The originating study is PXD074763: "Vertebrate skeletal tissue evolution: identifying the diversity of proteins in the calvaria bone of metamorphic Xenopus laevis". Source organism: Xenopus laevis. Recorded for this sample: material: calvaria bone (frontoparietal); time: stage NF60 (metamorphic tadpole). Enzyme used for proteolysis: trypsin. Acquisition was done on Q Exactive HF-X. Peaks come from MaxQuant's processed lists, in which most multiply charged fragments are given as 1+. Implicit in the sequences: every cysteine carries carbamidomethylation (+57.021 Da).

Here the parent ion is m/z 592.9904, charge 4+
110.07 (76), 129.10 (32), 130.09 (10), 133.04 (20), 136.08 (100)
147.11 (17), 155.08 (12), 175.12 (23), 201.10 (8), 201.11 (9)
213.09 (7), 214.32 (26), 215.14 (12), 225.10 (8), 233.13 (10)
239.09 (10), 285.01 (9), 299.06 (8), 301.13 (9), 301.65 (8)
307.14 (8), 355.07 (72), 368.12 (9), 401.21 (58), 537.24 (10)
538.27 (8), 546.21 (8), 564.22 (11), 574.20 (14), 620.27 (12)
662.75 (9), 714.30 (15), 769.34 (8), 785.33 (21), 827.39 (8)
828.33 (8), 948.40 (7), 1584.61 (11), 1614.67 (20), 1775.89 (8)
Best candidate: DDHSHYPDYHGPYACH[Oxidation]PER 0.90
Precursor error: -1.1 ppm | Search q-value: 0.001
Explained peaks: {"y1": 175.12, "y3": 401.21, "y3++": 201.11, "y5": 714.30, "y6": 785.33, "y7": 948.40, "y10++": 620.27, "y13": 1614.67, "b3": 368.12, "b11++": 662.75, "b13": 1584.61, "b14++": 828.33, "y4-NH3": 537.24, "b5-H2O": 574.20, "GP internal": 155.08, "PD internal": 213.09, "HS internal": 225.10, "HY internal": 301.13, "imm(H)": 110.07, "imm(C(cam))": 133.04, "imm(Y)": 136.08}